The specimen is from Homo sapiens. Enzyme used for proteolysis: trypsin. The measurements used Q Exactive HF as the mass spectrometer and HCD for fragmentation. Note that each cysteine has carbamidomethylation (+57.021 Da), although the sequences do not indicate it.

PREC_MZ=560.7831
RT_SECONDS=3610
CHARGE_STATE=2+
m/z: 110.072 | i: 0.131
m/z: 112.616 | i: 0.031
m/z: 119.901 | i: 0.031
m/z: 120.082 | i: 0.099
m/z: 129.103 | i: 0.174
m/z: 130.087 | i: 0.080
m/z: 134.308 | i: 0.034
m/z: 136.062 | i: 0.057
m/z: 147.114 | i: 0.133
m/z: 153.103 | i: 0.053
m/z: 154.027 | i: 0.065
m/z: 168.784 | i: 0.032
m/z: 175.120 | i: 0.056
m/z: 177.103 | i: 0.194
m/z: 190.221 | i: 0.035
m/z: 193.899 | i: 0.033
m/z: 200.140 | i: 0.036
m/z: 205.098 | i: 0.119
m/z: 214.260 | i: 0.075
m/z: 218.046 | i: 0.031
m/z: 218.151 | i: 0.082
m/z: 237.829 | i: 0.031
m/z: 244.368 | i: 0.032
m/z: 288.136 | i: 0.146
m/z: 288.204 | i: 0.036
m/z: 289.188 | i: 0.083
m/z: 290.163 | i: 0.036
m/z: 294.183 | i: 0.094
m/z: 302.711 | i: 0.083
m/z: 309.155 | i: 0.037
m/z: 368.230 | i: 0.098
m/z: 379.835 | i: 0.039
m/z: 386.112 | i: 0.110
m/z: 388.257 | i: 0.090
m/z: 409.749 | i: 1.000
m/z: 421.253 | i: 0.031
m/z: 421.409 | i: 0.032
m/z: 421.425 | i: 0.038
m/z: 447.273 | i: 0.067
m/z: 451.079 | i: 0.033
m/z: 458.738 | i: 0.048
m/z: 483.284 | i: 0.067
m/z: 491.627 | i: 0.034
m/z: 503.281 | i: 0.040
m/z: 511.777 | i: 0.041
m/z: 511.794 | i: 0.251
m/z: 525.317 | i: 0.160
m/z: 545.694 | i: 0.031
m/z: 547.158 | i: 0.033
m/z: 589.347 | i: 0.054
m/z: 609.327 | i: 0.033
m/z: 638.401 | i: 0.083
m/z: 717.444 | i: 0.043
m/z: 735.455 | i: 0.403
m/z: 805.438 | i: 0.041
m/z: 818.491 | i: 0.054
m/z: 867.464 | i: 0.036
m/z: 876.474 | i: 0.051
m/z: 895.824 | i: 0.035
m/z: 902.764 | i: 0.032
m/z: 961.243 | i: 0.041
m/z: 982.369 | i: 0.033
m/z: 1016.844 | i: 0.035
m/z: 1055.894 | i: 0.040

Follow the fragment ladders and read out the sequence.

For the precursor at m/z 560.7831 in charge state 2+, the neutral mass is 1119.552 Da.

y fragments, read from the C-terminus, starting with one water and one proton (19.018):
y1 147.114: +128.096 = K
y2 218.151: +71.037 = A
y3 289.188: +71.037 = A
y4 388.257: +99.069 = V
y5 525.317: +137.060 = H
y6 638.401: +113.084 = L/I
y7 735.455: +97.054 = P
Delta mass, final y ion to intact peptide (MH+): 385.10 = unidentified residues

b series, reading in from the N-terminus, initial value a proton (1.007):
b2 205.098: +204.091 = a gap consistent with F + G
b3 386.112: +181.014 = T(+79.97)

What the steps support is <gap 204.091>T(+79.97)PLHVAAK; they leave the rest open. Mass does not tell L from I, so L stands for either.

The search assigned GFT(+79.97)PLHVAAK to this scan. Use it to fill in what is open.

Gap 204.091 -> GF (204.090)
The whole peptide comes to 1119.548 Da, against 1119.552 measured.

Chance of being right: 99%
Peak annotations:
- y8-H3PO4 2+, 409.75
- y7, 735.46
- precursor-H3PO4 2+, 511.79
- a2, 177.10
- y1-H2O, 129.10
- y5, 525.32
- b3-H3PO4, 288.14
- y1, 147.11
- H immonium, 110.07
- b2, 205.10
- b3, 386.11
- F immonium, 120.08
- y7 2+, 368.23
- y4, 388.26
- y6, 638.40
- y3, 289.19
- y2, 218.15
- y1-NH3, 130.09
- y9-H3PO4 2+, 483.28
- PLHV internal, 447.27
- PLHVAA internal, 589.35
- y8-H3PO4, 818.49
- b9-H3PO4, 876.47
- y8 2+, 458.74
- b8-H3PO4, 805.44
- y2-H2O, 200.14